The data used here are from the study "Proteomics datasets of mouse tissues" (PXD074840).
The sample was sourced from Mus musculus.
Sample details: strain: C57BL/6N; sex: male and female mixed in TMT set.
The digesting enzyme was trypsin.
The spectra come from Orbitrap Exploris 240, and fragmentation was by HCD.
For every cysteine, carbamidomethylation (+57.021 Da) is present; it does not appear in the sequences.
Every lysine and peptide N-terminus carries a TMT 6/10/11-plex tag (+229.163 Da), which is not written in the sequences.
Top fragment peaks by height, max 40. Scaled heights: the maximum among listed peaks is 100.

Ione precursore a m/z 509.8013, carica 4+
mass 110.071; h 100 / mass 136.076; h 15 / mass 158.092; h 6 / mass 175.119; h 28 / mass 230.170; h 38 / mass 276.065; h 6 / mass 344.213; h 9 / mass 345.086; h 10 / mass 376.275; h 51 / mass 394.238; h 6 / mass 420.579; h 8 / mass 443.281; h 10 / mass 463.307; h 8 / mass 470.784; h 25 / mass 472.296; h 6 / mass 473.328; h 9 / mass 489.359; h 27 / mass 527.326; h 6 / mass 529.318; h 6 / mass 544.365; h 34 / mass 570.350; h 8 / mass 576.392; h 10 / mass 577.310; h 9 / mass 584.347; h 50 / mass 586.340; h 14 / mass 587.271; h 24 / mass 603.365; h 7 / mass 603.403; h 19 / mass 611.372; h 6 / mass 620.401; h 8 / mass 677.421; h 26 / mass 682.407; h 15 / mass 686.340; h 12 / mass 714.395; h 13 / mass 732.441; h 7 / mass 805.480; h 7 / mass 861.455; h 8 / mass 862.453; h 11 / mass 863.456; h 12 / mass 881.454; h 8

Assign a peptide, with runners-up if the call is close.
HKTDLNHENLK 99%

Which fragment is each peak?
376.275 → y1
489.359 → y2
603.403 → y3
732.441 → y4
470.784 → b4²⁺
527.326 → b5²⁺
584.347 → b6²⁺
110.071 → imm. H
230.170 → whole tag

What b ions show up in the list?
b4, b5 and b6.

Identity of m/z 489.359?
Peak at m/z 489.359, assigned y2: the last 2 residues (LK), charge 1+.